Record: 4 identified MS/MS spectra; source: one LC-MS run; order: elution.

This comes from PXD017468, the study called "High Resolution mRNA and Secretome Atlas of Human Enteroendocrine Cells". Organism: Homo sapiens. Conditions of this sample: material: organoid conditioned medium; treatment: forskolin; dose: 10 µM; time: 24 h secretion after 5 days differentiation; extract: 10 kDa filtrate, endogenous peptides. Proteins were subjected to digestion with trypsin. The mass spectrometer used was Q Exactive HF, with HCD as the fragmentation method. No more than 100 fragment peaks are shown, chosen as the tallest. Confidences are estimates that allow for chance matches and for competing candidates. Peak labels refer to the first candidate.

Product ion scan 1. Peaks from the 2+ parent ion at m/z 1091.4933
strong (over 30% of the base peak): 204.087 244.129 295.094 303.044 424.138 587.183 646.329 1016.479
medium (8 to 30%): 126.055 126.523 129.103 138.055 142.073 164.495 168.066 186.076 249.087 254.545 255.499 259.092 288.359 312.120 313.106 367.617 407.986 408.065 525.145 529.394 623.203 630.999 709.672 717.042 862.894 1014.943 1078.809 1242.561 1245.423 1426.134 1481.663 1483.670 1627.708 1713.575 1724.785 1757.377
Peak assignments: 244.129 (y2), 646.329 (y6), 1016.479 (y10), 1242.561 (y12), 1483.670 (y15), 1627.708 (y17), 1724.785 (y18), 862.894 (y18++), 259.092 (b2), 312.120 (b3-H2O)
Best hit: EEAQPGSGPSPEPEGSPPAHPQ, fairly confident, 90%
Modified residues: none
Explained intensity: 25%
Bonds covered: 8 of 21
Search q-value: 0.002

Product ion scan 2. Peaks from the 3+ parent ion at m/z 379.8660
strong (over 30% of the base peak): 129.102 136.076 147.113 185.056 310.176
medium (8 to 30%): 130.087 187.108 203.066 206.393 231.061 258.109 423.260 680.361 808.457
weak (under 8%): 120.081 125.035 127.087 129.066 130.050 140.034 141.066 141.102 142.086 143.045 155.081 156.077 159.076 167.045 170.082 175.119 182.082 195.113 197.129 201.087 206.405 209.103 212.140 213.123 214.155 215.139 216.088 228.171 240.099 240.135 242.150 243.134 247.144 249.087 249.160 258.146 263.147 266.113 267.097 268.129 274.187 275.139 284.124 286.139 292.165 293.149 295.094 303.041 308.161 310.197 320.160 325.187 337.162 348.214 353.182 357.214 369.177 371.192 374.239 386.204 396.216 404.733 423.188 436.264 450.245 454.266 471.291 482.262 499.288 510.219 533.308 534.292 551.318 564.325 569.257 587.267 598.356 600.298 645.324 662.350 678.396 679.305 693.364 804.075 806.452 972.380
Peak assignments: 147.113 (y1), 310.176 (y2), 423.260 (y3), 551.318 (y4), 680.361 (y5), 808.457 (y6), 404.733 (y6++), 454.266 (y7++), 231.061 (b2), 587.267 (b5), 129.102 (y1-H2O), 130.087 (y1-NH3), 292.165 (y2-H2O), 293.149 (y2-NH3), 533.308 (y4-H2O), 534.292 (y4-NH3), 662.350 (y5-H2O), 396.216 (y6-NH3++), 569.257 (b5-H2O), 203.066 (a2), 353.182 (internal EQI-H2O), 357.214 (internal VKE), 371.192 (internal EQI), 386.204 (internal KEQ), 499.288 (internal KEQI), 136.076 (imm. Y)
Best hit: DDVKEQIYK, confident, 99%
Modified residues: none
Explained intensity: 58%
Bonds covered: 7 of 8
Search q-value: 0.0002

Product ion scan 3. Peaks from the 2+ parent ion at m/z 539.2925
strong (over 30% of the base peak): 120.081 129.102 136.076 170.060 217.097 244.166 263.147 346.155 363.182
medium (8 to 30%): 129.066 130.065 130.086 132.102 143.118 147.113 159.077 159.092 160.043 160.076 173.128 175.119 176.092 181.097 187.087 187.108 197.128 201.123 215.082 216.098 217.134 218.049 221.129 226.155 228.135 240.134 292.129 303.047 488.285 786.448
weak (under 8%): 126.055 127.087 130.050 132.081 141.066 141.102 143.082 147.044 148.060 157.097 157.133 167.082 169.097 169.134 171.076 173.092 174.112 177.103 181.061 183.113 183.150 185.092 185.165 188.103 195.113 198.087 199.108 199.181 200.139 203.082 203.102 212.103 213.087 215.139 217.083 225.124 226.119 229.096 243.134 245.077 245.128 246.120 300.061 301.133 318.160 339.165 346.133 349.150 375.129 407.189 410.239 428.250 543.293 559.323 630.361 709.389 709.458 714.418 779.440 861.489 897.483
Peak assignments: 147.113 (y1), 244.166 (y2), 488.285 (y4), 559.323 (y5), 630.361 (y6), 786.448 (y8), 292.129 (b2), 349.150 (b3), 129.102 (y1-H2O), 130.086 (y1-NH3), 226.155 (y2-H2O), 897.483 (y9-NH3), 228.135 (internal GVA), 240.134 (internal AAP), 120.081 (imm. F), 136.076 (imm. Y)
Best hit: YQGVAAPFPK, fairly confident, 90%
Modified residues: none
Explained intensity: 28%
Bonds covered: 7 of 9
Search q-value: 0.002

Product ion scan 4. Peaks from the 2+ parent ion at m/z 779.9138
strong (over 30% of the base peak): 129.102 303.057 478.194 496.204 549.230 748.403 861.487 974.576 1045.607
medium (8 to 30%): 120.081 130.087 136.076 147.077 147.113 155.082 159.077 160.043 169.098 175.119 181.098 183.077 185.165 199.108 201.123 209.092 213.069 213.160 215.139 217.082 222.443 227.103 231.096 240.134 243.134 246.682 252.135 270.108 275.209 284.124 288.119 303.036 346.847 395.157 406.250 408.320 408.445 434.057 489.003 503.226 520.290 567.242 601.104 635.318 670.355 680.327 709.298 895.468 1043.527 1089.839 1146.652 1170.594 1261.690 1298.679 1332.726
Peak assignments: 147.113 (y1), 275.209 (y2), 406.250 (y3), 520.290 (y4), 635.318 (y5), 748.403 (y6), 861.487 (y7), 974.576 (y8), 1045.607 (y9), 1146.652 (y10), 1261.690 (y11), 1332.726 (y12), 227.103 (b2), 129.102 (y1-H2O), 130.087 (y1-NH3), 209.092 (b2-H2O), 395.157 (b4-H2O), 496.204 (b5-H2O), 567.242 (b6-H2O), 680.327 (b7-H2O), 199.108 (a2), 270.108 (internal ADT-H2O), 284.124 (internal PAD), 288.119 (internal ADT)
Best hit: EPADTALLLDNMKK, confident, 99%
Modified residues: none
Explained intensity: 48%
Bonds covered: 12 of 13
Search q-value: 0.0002